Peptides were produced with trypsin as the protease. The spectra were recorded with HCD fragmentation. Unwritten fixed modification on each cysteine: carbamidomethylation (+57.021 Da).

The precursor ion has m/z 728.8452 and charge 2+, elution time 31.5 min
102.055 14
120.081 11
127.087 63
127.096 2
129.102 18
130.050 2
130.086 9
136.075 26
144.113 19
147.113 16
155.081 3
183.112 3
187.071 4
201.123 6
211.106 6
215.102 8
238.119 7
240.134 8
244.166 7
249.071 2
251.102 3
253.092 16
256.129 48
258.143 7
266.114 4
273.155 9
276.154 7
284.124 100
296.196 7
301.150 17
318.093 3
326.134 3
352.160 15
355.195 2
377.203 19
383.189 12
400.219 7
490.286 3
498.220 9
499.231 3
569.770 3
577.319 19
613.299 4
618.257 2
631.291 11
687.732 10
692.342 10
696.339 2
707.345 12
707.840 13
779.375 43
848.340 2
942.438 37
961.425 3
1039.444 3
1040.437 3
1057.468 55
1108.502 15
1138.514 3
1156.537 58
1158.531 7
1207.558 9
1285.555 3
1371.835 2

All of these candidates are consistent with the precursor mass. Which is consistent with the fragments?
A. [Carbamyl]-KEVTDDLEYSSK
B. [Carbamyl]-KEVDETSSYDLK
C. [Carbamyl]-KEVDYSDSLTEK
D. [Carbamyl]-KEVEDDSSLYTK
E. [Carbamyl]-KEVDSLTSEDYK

The answer is C, [Carbamyl]-KEVDYSDSLTEK. b and y ions matched to peaks: 6 for A, 7 for B, 12 for C, 6 for D and 7 for E.

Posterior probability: 0.95
Marked peaks: 102.055: imm E | 129.102: y1-H2O+ | 130.086: y1-NH3+ | 136.075: imm Y | 144.113: a1+ | 147.113: y1+ | 183.112: int(SL-H2O) | 201.123: int(SL) | 215.102: int(VD) | 251.102: int(YS) | 258.143: y2-H2O+ | 273.155: a2+ | 276.154: y2+ | 284.124: b2-NH3+ | 301.150: b2+ | 377.203: y3+ | 383.189: b3-NH3+ | 400.219: b3+ | 490.286: y4+ | 498.220: b4-NH3+ | 569.770: y10-H2O++ | 577.319: y5+ | 692.342: y6+ | 779.375: y7+ | 942.438: y8+ | 1039.444: y9-H2O+ | 1040.437: y9-NH3+ | 1057.468: y9+ | 1138.514: y10-H2O+ | 1156.537: y10+